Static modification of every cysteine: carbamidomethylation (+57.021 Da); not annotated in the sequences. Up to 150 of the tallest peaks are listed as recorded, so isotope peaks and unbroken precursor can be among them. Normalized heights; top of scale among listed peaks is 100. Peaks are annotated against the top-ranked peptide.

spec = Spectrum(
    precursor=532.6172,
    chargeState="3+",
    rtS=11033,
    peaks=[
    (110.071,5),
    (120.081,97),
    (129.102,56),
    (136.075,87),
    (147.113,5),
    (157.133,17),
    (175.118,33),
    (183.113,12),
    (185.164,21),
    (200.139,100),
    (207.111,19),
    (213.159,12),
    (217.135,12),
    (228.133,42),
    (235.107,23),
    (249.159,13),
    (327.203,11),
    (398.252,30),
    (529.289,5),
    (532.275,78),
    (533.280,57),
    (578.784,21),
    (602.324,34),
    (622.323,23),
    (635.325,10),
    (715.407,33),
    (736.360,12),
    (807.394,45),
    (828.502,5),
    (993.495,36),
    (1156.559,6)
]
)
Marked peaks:
* 136.075 = immonium Y
* 175.118 = y1
* 185.164 = int(LV-CO)
* 200.139 = a2
* 213.159 = int(LV)
* 228.133 = b2
* 327.203 = b3
* 578.784 = y10 2+
* 622.323 = y5
* 635.325 = y11 2+
* 736.360 = y6
* 807.394 = y7
* 993.495 = y9
* 1156.559 = y10
ID: NLVLYSVANMMGKR
Confidence: 0.99
Other contenders: none
Modifications: none; Error: -1.6 ppm; Bonds covered: 8 of 13; Species: Pseudomonas putida; Order not fixed by the main ion series: N1-L2, S6-V7, M10-K13

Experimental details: Species of origin: Pseudomonas putida KT2440. Sample details: strain: PaW85 (KT2440 isogenic); material: whole cells; genotype: truA deletion; medium: M9 glucose + casamino acids; time: mid-log phase. Proteins were cut into peptides with trypsin. Measurements were performed with LTQ Orbitrap XL as the instrument.